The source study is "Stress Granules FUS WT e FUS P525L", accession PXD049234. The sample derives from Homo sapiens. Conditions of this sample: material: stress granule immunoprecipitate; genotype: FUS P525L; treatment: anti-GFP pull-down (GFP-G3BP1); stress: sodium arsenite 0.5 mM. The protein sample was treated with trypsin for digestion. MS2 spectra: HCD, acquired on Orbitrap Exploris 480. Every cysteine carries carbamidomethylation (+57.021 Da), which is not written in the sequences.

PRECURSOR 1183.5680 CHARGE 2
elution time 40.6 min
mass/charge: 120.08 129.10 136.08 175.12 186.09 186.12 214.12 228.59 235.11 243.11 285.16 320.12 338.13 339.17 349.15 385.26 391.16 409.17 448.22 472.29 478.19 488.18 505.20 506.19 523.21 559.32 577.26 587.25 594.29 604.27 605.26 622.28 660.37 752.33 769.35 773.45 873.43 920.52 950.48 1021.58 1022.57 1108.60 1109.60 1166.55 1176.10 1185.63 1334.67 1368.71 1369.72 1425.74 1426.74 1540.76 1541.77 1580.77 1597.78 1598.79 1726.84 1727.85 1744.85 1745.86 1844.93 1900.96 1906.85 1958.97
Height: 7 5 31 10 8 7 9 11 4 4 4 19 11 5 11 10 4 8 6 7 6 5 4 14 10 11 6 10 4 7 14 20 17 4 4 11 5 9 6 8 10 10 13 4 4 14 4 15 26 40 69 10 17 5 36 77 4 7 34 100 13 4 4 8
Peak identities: y_13 M+1 (1426.74), y_13 (1425.74), y_15 (1597.78), y_16 (1744.85), imm. Y (136.08), b_6 (622.28), b_3-18 (320.12), y_6 (660.37), y_14 M+1 (1541.77), y_12 (1368.71), b_5-17 (506.19), b_6-17 (605.26), y_10 M+1 (1109.60), y_7 (773.45), b_3 (338.13), int. YAN (349.15), y_5 (559.32), y_9 M+1 (1022.57), y_14 (1540.76), y_1 (175.12), y_3 (385.26), b_5 (523.21), y_10 (1108.60), y_8 (920.52), int. NV (214.12), y_9 (1021.58), b_4 (409.17), int. AN (186.09), imm. F (120.08), y_4 (472.29), y_16-18 M+1 (1727.85), int. NV-28 (186.12), b_6-18 (604.27), int. YANV (448.22), y_15-17 (1580.77), b_4-18 (391.16), b_7-17 (752.33), b_7 (769.35), a_6 (594.29), int. ANV (285.16), int. YA (235.11), b_5-18 (505.20), y_16-18 (1726.84)
Matches:
1. SSYANVFGDGPYSTFLTSSPIR, 0.99
Modifications: none
Molecular formula: C107H156N26O35
Calculated monoisotopic mass: 2365.1226 Da
Explained intensity: 64%
Cleavages seen: 17 of 21
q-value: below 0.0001
Organism: Homo sapiens
Precursor neutral mass: 2365.121 Da
Residues the ladder does not order: S1-Y3, P11-Y12, P20-I21